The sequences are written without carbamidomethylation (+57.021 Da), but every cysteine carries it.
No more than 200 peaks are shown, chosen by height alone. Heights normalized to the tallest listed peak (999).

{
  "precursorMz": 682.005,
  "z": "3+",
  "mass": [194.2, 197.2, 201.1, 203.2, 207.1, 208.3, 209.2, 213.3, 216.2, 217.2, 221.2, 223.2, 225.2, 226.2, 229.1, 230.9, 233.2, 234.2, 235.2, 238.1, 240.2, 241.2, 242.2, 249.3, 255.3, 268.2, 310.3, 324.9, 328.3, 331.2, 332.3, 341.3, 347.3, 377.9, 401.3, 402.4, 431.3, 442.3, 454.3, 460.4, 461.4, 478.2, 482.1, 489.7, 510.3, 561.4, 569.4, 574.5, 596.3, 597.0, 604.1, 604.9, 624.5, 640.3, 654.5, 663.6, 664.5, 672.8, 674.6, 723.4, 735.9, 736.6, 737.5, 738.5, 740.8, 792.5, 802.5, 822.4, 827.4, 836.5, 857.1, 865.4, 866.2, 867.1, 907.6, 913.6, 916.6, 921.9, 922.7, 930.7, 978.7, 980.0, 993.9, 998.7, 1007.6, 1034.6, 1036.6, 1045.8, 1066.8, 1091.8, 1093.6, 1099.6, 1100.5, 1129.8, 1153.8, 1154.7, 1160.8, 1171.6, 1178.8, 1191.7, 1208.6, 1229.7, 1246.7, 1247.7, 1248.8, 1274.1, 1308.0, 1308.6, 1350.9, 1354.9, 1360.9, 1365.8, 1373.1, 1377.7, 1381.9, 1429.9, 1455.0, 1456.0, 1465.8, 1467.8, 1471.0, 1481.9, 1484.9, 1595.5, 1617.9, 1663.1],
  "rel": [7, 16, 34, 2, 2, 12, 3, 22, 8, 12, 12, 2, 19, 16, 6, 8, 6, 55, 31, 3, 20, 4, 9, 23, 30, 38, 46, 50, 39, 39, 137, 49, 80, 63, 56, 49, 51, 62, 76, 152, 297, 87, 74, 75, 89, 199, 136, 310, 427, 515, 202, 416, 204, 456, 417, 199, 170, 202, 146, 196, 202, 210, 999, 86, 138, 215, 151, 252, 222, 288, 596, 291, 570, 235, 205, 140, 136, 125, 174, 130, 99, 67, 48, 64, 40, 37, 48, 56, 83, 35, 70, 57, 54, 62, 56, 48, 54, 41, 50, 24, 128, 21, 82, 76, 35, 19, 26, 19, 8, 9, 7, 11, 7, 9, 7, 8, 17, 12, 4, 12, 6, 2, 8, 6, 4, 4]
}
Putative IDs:
#1 ADVDK(+8)AVEAADDVYLEFR(+10) [high, 99%]
Mods: a heavy SILAC label on K5 and a heavy SILAC label on R18
Molecular formula: C77[13C]12H136N16[15N]6O32
Bonds covered: 9 of 17
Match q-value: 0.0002
Organism: Staphylococcus aureus
Observed mass: 2042.993 Da
Residues the ladder does not order: A1-D4, K5-A9, D12-V13
Fragment annotation: 268.2 [b3-H2O] | 332.3 [y2] | 401.3 [b4] | 454.3 [b9^2] | 461.4 [y3] | 569.4 [y9^2] | 574.5 [y4] | 604.9 [y10^2 or b12^2] | 654.5 [b13^2] | 735.9 [b14^2] | 737.5 [y5] | 738.5 [y5+i] | 792.5 [b15^2] | 822.4 [y14^2] | 836.5 [y6 or b8] | 857.1 [b16^2] | 907.6 [b9] | 930.7 [b17^2] | 978.7 [b10 or y17-NH3^2] | 1066.8 [y8] | 1093.6 [b11] | 1208.6 [b12 or y10]

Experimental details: Sampled organism(s): Staphylococcus aureus subsp. aureus str. Newman. Experimental condition: strain: Newman; material: cells; medium: chemically defined medium without methionine; treatment: methionine addition after methionine deprivation; dose: 10 mM methionine. Enzyme: trypsin. Fragment m/z values are accurate only to about 0.5.